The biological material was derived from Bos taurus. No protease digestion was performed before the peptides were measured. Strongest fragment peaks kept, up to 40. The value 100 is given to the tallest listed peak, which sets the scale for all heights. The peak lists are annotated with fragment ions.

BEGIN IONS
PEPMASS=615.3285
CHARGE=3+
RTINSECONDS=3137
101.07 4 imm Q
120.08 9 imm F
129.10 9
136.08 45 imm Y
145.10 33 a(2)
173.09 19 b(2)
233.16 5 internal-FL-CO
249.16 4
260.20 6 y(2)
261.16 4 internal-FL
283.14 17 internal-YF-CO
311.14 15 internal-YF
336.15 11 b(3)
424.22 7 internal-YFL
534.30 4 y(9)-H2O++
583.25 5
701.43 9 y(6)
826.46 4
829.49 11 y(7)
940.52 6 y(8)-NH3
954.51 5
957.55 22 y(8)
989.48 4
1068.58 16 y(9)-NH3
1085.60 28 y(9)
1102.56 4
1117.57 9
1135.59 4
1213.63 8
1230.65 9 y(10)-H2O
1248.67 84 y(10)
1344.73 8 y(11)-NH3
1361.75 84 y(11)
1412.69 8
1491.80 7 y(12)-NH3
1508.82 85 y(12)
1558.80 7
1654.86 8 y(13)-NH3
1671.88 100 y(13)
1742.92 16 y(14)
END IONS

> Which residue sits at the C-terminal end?
Residue: leucine or isoleucine (L/I).

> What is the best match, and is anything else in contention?
* TAYFLYQQQGRLDKL	very strong, 99%

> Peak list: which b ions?
b2 and b3.

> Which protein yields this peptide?
Ia antigen-associated invariant chain (CD74, A0A3Q1MEG8), residues 51 to 65; it is shared, with other genes numbering 1.